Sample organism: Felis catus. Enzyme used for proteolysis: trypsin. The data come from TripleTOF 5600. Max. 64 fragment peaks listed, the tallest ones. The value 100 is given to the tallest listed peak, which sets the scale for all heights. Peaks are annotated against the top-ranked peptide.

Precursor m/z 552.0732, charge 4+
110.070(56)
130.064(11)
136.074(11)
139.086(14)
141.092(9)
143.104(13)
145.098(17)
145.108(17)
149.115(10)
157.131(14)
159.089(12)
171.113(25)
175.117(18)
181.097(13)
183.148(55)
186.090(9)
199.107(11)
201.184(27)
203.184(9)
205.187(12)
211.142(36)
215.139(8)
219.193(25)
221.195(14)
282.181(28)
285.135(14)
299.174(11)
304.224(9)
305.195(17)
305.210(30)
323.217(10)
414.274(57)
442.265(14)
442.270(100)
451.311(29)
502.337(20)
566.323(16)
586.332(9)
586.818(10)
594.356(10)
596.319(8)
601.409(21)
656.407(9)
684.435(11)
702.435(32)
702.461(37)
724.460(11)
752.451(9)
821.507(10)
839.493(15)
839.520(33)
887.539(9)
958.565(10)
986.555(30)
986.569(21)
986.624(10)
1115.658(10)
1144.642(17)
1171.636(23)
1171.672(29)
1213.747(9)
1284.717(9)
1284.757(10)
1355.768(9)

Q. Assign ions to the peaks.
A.
175.117 y1 +R
502.337 y4 +TLL
601.409 y5 +V
702.461 y6 +T
839.520 y7 +H
986.569 y8 +F
1171.672 y10 +GQ
586.332 y10++
1284.757 y11 +L
1355.768 y12 +A
442.270 b1 +[+304.2054]-H
684.435 y6-H2O
821.507 y7-H2O
414.274 a1
282.181 int PLA
299.174 int LGQ
110.070 immonium H

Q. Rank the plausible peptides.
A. [+304.2054]-HPTPLALGQFHTVTLLR 99%

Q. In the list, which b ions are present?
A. b1.

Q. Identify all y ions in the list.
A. y1, y4, y5, y6, y7, y8, y10, y11 and y12.

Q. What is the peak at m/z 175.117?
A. m/z 175.117 is labelled y1, which refers to the last residue (R), charge 1+.

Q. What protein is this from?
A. Heparan sulfate proteoglycan 2 (HSPG2, A0ABI8AJX6), residues 3775 to 3791.